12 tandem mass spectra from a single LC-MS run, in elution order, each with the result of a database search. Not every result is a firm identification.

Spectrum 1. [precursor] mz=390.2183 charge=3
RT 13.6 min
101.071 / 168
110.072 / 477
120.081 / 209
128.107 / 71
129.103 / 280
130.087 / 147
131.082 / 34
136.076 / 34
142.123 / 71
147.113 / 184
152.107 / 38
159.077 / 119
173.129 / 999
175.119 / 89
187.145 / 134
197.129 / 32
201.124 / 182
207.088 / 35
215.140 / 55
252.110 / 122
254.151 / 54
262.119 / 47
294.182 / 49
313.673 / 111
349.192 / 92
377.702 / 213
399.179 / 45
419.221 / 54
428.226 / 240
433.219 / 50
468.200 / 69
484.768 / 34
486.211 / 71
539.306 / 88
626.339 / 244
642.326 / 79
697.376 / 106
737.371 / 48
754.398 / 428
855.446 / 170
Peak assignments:
110.072	Imm-H
131.082	internal TG-CO
159.077	internal TG
173.129	a2
175.119	y1
187.145	internal LT-CO
197.129	internal LT-H2O
201.124	b2
215.140	internal LT
252.110	internal GH[Carbamidomethyl]
313.673	y5++
349.192	y6++
377.702	y7++
419.221	y8-H2O++
428.226	y8++
484.768	y9++
539.306	y4
626.339	y5
697.376	y6
737.371	y7-NH3
754.398	y7
855.446	y8
Putative IDs:
- TVLTGASGH[Carbamidomethyl]LR [fair, 70%]

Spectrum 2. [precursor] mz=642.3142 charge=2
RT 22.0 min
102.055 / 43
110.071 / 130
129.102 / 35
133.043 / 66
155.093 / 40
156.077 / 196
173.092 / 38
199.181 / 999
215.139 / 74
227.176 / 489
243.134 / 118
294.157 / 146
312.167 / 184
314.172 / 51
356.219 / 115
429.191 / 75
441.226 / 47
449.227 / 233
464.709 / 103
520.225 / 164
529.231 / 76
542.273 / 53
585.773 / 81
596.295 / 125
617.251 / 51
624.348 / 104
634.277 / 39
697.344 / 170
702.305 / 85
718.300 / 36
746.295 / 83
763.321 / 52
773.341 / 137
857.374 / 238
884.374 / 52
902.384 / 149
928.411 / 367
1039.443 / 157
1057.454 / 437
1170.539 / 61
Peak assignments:
102.055	Imm-E
110.071	Imm-H
133.043	Imm-C(cam)
156.077	y1
199.181	a2
215.139	internal LE-CO
227.176	b2
243.134	internal LE
294.157	y2-H2O
312.167	y2
314.172	internal LEA
356.219	b3
429.191	y6++
441.226	internal FHK[Formyl]
449.227	y3
464.709	y7++
520.225	y8-H2O++
529.231	y8++
542.273	internal TFHK[Formyl]
585.773	y9++
596.295	y4
697.344	y5
857.374	y6
928.411	y7
1039.443	y8-H2O
1057.454	y8
1170.539	y9
Putative IDs:
- LLEAC[Carbamidomethyl]TFHK[Formyl]H [good, 90%]
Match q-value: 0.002
From protein: Serotransferrin (Tf, Q921I1)

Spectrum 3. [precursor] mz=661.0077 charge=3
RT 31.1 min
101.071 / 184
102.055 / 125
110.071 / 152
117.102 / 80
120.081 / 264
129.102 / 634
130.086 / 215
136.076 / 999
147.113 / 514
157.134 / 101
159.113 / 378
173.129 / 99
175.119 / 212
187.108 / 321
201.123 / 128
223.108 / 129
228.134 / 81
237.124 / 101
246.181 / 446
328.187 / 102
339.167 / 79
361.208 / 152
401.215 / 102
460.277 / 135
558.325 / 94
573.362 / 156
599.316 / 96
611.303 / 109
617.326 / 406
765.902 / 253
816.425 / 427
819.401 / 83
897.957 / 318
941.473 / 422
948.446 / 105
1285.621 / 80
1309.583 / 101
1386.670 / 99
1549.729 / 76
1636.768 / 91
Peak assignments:
102.055	Imm-E
129.102	y1-H2O
130.086	y1-NH3
136.076	Imm-Y
147.113	y1
159.113	a2
187.108	b2
246.181	y2
328.187	internal IVD
361.208	y3
460.277	y4
573.362	y5
765.902	y14++
816.425	y15++
897.957	y16++
941.473	y17++
1309.583	b12
Putative IDs:
- VSYTGERPSSNMVIVDVK [firm, 99%]
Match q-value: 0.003
From protein: Pregnancy zone protein (Pzp, Q61838)

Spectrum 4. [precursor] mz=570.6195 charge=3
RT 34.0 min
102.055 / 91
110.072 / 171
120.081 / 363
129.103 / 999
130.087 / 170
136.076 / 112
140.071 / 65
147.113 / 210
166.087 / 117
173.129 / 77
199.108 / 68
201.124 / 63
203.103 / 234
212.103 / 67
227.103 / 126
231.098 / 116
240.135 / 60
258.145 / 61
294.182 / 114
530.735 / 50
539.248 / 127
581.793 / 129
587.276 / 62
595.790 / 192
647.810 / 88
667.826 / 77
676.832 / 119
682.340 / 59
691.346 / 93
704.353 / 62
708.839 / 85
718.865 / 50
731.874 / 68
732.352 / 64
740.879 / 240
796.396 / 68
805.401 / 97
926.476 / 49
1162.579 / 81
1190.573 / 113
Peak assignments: -
Putative IDs: unassigned

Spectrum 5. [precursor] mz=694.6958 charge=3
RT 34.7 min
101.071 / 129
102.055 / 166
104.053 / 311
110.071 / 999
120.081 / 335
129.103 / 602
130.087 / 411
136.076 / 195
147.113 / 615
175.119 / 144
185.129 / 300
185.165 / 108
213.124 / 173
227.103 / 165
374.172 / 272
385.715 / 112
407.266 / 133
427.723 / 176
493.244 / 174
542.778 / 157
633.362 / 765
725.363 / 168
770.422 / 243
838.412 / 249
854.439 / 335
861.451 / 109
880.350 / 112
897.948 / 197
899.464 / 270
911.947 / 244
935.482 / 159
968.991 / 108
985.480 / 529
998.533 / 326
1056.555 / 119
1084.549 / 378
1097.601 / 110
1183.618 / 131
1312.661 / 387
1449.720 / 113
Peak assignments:
102.055	Imm-E
104.053	Imm-M
110.071	Imm-H
120.081	Imm-F
129.103	y1-H2O
130.087	y1-NH3
147.113	y1
185.129	a2
213.124	b2
227.103	internal PE
374.172	internal PEF
385.715	y6++
407.266	y3
427.723	b8++
493.244	b9++
542.778	b10++
633.362	y5
725.363	b13++
770.422	y6
838.412	b15++
854.439	b8
899.464	y7
911.947	b16++
935.482	y16++
985.480	b9
998.533	y8
1056.555	a10
1084.549	b10
1097.601	y9
1183.618	b11
1312.661	b12
1449.720	b13
Putative IDs:
- [Delta:H(2)C(2)]-VSEARPSTMVVEHPEFLK [fair, 70%]

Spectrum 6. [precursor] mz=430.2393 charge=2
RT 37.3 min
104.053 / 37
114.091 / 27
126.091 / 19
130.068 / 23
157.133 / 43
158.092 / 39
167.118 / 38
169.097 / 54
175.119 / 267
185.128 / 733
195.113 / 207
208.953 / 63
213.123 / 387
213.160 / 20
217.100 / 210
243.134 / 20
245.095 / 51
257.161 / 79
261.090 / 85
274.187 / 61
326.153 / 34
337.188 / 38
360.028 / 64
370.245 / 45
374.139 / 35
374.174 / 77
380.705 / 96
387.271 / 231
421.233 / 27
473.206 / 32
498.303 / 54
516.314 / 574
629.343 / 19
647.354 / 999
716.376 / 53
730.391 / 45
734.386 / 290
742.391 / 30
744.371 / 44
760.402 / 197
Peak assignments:
104.053	Imm-M
126.091	b1
158.092	y1-NH3
175.119	y1
185.128	a2
195.113	b2-H2O
213.123	b2
213.160	internal LV
243.134	internal EL
257.161	y2-NH3
261.090	internal ME
274.187	y2
326.153	b3-H2O
370.245	y3-NH3
374.174	internal MEL
387.271	y3
421.233	parent-H2O++
473.206	b4
498.303	y4-H2O
516.314	y4
629.343	y5-H2O
647.354	y5
716.376	y6-H2O
734.386	y6
Putative IDs:
- [Delta:H(2)C(2)]-VSMELVR [good, 85%]
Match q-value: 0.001
From protein: Alpha-1B-glycoprotein (A1bg, Q19LI2)

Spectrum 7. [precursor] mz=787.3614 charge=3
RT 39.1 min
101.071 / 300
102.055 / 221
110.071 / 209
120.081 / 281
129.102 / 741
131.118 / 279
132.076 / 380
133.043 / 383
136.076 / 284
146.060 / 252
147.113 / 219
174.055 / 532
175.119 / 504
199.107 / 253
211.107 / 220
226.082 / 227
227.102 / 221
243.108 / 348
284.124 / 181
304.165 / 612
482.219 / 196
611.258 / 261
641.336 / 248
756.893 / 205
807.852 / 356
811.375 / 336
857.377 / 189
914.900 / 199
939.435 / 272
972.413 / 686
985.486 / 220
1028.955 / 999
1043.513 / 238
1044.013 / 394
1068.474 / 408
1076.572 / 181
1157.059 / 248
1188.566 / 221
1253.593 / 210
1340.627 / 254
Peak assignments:
101.071	Imm-Q
102.055	Imm-E
120.081	Imm-F
133.043	Imm-C(cam)
175.119	y1
304.165	b2
482.219	y3
611.258	y4
807.852	y13++
811.375	y6
914.900	y15++
939.435	y7
972.413	y16++
1028.955	y17++
1068.474	y8
1253.593	y10
1340.627	y11
Putative IDs:
- IW[Trp->Kynurenin]LDDVNC[Carbamidomethyl]SGKEQSLEFC[Carbamidomethyl]R [good, 90%]
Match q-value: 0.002
From protein: CD5 antigen-like (Cd5l, Q9QWK4)

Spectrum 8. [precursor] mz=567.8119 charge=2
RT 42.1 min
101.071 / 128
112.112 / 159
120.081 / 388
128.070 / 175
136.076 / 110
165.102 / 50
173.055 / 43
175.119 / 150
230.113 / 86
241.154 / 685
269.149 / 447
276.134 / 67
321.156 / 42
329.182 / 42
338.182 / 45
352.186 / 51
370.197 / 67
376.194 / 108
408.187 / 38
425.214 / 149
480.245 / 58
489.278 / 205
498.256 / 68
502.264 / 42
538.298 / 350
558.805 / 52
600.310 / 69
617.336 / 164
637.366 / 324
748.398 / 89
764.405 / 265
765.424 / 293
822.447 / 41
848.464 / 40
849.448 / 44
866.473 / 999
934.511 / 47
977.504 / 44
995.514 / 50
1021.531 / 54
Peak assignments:
101.071	Imm-Q
112.112	a1
136.076	Imm-Y
175.119	y1
230.113	internal TQ
241.154	a2
269.149	b2
321.156	y2-NH3
329.182	internal TQV
338.182	y2
352.186	b3-H2O
370.197	b3
408.187	y3-NH3
425.214	y3
480.245	b4-H2O
498.256	b4
538.298	y4
558.805	parent-H2O++
637.366	y5
748.398	y6-NH3
765.424	y6
848.464	y7-H2O
849.448	y7-NH3
866.473	y7
977.504	y8-H2O
995.514	y8
Putative IDs:
- [Delta:H(2)C(2)]-LETQVLSYR [good, 85%]
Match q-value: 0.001
From protein: Alpha-1B-glycoprotein (A1bg, Q19LI2)

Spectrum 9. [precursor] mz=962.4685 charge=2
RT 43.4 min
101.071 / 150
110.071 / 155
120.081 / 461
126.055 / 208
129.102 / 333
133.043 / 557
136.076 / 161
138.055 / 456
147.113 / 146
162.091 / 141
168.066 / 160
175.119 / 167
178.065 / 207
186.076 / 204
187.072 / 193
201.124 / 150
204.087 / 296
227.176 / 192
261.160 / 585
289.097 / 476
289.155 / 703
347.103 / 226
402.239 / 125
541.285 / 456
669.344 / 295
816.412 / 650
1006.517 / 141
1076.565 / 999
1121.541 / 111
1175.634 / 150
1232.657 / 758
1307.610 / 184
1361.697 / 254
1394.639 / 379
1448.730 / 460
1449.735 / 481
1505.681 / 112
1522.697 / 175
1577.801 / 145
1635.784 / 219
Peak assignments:
101.071	Imm-Q
120.081	Imm-F
133.043	Imm-C(cam)
136.076	Imm-Y
175.119	y1
261.160	a2
289.155	b2
402.239	b3
1006.517	y8
1121.541	y9
1307.610	b11
1394.639	y12
1505.681	y13-NH3
1522.697	y13
1635.784	y14
Putative IDs:
- [Delta:H(2)C(2)]-VYIQSGEDIEFGC[Carbamidomethyl]KPR [speculative, 35%]

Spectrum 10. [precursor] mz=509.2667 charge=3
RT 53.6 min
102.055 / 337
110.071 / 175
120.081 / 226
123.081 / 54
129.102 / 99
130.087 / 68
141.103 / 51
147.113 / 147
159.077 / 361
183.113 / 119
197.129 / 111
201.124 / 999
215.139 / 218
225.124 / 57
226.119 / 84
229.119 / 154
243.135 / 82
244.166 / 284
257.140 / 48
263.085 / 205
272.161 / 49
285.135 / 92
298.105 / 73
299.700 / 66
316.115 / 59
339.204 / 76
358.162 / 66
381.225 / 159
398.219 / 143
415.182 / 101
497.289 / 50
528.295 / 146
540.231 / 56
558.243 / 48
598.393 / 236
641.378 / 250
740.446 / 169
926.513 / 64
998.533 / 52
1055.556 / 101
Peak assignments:
102.055	Imm-E
110.071	Imm-H
120.081	Imm-F
129.102	y1-H2O
130.087	y1-NH3
147.113	y1
201.124	a2
215.139	internal LE-CO
225.124	internal LE-H2O
229.119	b2
243.135	internal LE
244.166	y2
257.140	internal FH-CO
285.135	internal FH
298.105	internal EE[Carbamidomethyl]-H2O
316.115	internal EE[Carbamidomethyl]
358.162	b3
381.225	y3
398.219	internal LFH
415.182	internal EE[Carbamidomethyl]V
497.289	internal VLFH
528.295	y4
558.243	internal EIEE[Carbamidomethyl]
641.378	y5
740.446	y6
926.513	y7
1055.556	y8
Putative IDs:
- DLEIEE[Carbamidomethyl]VLFHPK [fair, 65%]

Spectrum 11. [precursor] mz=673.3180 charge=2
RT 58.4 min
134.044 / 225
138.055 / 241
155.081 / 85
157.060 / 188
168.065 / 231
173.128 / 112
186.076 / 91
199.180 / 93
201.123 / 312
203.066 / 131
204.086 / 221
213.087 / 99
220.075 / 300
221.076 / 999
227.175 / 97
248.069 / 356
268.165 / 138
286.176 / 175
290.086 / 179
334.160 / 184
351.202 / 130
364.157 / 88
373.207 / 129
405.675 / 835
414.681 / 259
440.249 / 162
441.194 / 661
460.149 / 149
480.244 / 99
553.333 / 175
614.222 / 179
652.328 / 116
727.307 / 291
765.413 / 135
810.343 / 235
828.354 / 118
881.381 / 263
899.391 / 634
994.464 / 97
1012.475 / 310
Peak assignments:
134.044	y1
155.081	internal PG
173.128	internal LS-CO
199.180	internal LL-CO
201.123	internal LS
203.066	y2-H2O
213.087	internal PD
220.075	a2
221.076	y2
227.175	internal LL
248.069	b2
268.165	internal PGL
286.176	internal LTA
334.160	y3
440.249	internal PGLTA
460.149	b4
480.244	internal PDPGL
553.333	internal PGLTAL
614.222	b6
727.307	b7
810.343	b8-H2O
828.354	b8
881.381	b9-H2O
899.391	b9
994.464	b10-H2O
1012.475	b10
Putative IDs:
- C[Carbamidomethyl]SPDPGLTALLSD [firm, 99%]
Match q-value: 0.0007
From protein: Hemopexin (Hpx, Q91X72)

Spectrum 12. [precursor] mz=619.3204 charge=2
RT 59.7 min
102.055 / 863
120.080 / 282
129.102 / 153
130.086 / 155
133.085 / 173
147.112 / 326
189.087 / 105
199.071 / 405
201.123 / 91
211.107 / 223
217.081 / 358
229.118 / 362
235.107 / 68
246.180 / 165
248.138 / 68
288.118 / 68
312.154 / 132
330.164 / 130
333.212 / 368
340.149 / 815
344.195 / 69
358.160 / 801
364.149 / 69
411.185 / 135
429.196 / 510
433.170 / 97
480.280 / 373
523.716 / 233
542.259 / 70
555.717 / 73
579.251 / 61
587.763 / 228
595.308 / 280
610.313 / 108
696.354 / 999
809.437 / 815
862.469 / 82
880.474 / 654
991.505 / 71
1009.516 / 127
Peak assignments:
102.055	Imm-E
120.080	Imm-F
129.102	y1-H2O
130.086	y1-NH3
147.112	y1
189.087	internal SE-CO
199.071	internal SE-H2O
201.123	a2
211.107	b2-H2O
217.081	internal SE
229.118	b2
235.107	internal FS
246.180	y2
288.118	internal SEA
330.164	a3
333.212	y3
340.149	b3-H2O
358.160	b3
364.149	internal TDF
411.185	b4-H2O
429.196	b4
480.280	y4
595.308	y5
610.313	parent-H2O++
696.354	y6
809.437	y7
862.469	y8-H2O
880.474	y8
991.505	y9-H2O
1009.516	y9
Putative IDs:
- [Formyl]-LSEALTDFSVK [fair, 75%]
- LS[Formyl]EALTDFSVK [speculative, 15%]
These differ only in where the modification sits.
From protein: Plasma protease C1 inhibitor (Serping1, P97290)

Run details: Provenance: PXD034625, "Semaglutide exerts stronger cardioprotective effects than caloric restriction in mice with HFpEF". The sample comes from Mus musculus. Sample details: material: blood plasma. Proteolysis was carried out with trypsin. Peptides were fragmented with HCD.